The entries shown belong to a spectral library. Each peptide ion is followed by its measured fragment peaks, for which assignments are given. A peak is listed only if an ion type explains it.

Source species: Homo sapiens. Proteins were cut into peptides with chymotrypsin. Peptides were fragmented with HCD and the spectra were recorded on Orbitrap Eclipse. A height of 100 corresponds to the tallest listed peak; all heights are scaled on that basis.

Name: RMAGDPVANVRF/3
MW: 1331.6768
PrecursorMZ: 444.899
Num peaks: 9
120.080 24 Imm-F
166.086 9 y1
305.160 8 y2-17
416.207 13 b4
531.235 100 b5
535.299 16 y4
606.336 74 y5
628.287 35 b6
705.405 10 y6
Certainty: confident

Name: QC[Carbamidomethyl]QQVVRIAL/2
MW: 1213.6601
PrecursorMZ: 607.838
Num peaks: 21
132.102 40 y1
203.139 46 y2
271.086 14 b2-18
272.070 30 b2-17
289.096 22 b2
400.130 22 b3-17
417.155 17 b3
441.222 16 b7-18^2
441.720 19 b7-17^2
472.325 49 y4
528.189 25 b4-17
542.292 20 b9^2
571.393 57 y5
598.833 100 parent-18^2
670.461 57 y6
781.498 15 y7-17
798.521 56 y7
882.425 18 b7-17
909.560 26 y8-17
926.576 75 y8
1086.608 17 y9
Certainty: confident

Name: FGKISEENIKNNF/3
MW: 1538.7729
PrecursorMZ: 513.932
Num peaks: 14
120.080 100 Imm-F
166.086 16 y1
299.208 5 internal GKI
333.193 10 b3
428.266 5 b4-18
446.277 15 b4
505.245 5 y4-17
635.354 4 y5
662.355 7 b6
688.351 8 y12-17^2
791.392 6 b7
905.439 11 b8
1001.502 4 b9-17
1018.523 6 b9
Certainty: confident

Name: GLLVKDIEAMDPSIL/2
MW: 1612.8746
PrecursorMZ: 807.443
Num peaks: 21
143.117 15 a2
171.113 24 b2
227.175 9 y2-18
245.186 33 y2
280.166 25 internal PSI-18
282.108 56 internal DPS-18
284.197 51 b3
298.177 17 internal PSI
300.119 18 internal DPS
314.208 19 y3-18
383.267 25 b4
429.271 47 y4
511.364 11 b5
626.387 24 b6
739.468 33 b7
868.515 36 b8
939.550 52 b9
1070.584 44 b10
1185.617 100 b11
1351.693 37 b13-18
1369.707 30 b13
Certainty: confident